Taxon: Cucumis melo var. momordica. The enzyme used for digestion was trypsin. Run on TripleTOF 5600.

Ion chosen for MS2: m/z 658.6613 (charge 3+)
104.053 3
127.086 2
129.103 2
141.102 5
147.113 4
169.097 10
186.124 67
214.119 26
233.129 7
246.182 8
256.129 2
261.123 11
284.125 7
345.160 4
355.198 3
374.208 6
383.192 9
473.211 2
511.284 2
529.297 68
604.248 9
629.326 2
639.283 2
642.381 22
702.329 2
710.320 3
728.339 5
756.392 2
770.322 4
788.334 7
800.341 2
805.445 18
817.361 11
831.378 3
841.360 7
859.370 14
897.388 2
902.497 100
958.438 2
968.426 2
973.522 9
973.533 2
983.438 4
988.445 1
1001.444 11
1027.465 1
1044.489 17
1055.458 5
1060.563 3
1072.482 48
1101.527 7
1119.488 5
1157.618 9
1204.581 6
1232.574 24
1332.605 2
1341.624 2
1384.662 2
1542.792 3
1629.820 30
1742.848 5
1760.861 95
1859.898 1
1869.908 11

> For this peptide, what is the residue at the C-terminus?
K (lysine).

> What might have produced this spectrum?
NVMSNRDPSAPYLPGEVK
Confidence: confident
Other possibilities: none found

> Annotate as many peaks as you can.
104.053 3 Imm-M
127.086 2 ?
129.103 2 y_1-H2O
141.102 5 internal AP-CO
147.113 4 y_1
169.097 10 internal AP
186.124 67 a_2
214.119 26 b_2
233.129 7 internal PY-CO
246.182 8 y_2
256.129 2 internal PSA
261.123 11 internal PY
284.125 7 internal PGE
345.160 4 b_3
355.198 3 ?
374.208 6 internal PYL
383.192 9 internal PGEV
473.211 2 internal SNRD
511.284 2 y_5-H2O
529.297 68 y_5
604.248 9 ?
629.326 2 internal PSAPYL
639.283 2 ?
642.381 22 y_6
702.329 2 b_6
710.320 3 ?
728.339 5 ?
756.392 2 ?
770.322 4 ?
788.334 7 ?
800.341 2 b_7-NH3
805.445 18 y_7
817.361 11 b_7
831.378 3 ?
841.360 7 ?
859.370 14 ?
897.388 2 b_8-NH3
902.497 100 y_8
958.438 2 ?
968.426 2 ?
973.522 9 ?
973.533 2 y_9
983.438 4 b_9-H2O
988.445 1 ?
1001.444 11 b_9
1027.465 1 ?
1044.489 17 a_10
1055.458 5 b_10-NH3
1060.563 3 y_10
1072.482 48 b_10
1101.527 7 ?
1119.488 5 ?
1157.618 9 y_11
1204.581 6 ?
1232.574 24 ?
1332.605 2 b_12
1341.624 2 ?
1384.662 2 ?
1542.792 3 y_14
1629.820 30 y_15
1742.848 5 y_16-H2O
1760.861 95 y_16
1859.898 1 ?
1869.908 11 ?